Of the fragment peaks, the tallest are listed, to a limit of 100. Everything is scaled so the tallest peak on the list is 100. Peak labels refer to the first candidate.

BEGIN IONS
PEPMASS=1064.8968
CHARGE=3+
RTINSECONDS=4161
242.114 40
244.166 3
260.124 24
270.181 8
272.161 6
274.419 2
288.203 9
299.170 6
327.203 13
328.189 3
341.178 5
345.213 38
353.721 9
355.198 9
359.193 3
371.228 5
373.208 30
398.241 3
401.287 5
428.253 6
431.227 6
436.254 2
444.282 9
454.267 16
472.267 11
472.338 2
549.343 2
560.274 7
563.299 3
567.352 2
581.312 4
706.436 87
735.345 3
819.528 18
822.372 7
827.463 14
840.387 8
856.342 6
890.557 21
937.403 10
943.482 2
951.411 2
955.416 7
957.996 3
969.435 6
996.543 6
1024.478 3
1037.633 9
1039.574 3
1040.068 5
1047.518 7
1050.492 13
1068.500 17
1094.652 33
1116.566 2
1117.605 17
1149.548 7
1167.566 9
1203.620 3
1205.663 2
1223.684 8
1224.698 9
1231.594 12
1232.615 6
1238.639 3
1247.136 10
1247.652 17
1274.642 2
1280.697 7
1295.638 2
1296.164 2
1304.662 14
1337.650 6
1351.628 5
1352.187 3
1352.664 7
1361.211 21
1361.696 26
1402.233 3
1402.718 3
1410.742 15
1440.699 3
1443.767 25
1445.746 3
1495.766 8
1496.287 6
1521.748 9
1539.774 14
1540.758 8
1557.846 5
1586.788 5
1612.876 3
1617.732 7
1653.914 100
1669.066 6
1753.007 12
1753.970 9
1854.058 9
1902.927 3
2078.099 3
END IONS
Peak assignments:
  288.203 y_2 +LR
  401.287 y_3 +I
  706.436 y_6 +PHA
  353.721 y_6 2+
  819.528 y_7 +L
  890.557 y_8 +A
  1037.633 y_9 +F
  1094.652 y_10 +G
  1280.697 y_11 +E(+57.02)
  1443.767 y_12 +Y
  1653.914 y_14 +PI
  827.463 y_14 2+
  1753.007 y_15 +V
  1854.058 y_16 +T
  2078.099 y_18 +SH
  1039.574 y_18 2+
  1117.605 y_20 2+ +GV
  1203.620 y_22 2+ +GD
  1247.136 y_23 2+ +S
  1304.662 y_24 2+ +D
  1361.211 y_25 2+ +L
  1410.742 y_26 2+ +V
  1495.766 y_28 2+ +GI
  260.124 b_3 +TTG
  373.208 b_4 +I
  1440.699 b_15
  1539.774 b_16 +V
  345.213 y_6-NH3 2+
  1238.639 y_23-NH3 2+
  1295.638 y_24-H2O 2+
  1296.164 y_24-NH3 2+
  1352.664 y_25-NH3 2+
  1402.233 y_26-NH3 2+
  242.114 b_3-H2O
  355.198 b_4-H2O
  454.267 b_5-H2O
  567.352 b_6-H2O
  1521.748 b_16-H2O
  1352.187 b_26-H2O 2+
  270.181 int(GIV)
  272.161 int(TGI)
  328.189 int(VLD)
  371.228 int(TGIV)
  560.274 int(PIYE(+57.02))
  1040.068 y_18 2+ isotope
Proposed sequence: TTGIVLDSGDGVSHTVPIYE(+57.02)GFALPHAILR
Chance of being right: 65%
Precursor neutral mass: 3191.669 Da

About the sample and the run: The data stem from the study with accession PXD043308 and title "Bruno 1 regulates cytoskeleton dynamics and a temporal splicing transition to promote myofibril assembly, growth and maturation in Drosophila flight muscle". Taxonomy: Drosophila melanogaster. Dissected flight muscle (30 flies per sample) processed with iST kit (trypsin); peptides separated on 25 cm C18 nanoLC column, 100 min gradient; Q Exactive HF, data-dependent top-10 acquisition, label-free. Sample details: material: flight muscle. The proteins were cleaved with trypsin. Fragment spectra were generated by HCD and measured on Q Exactive HF.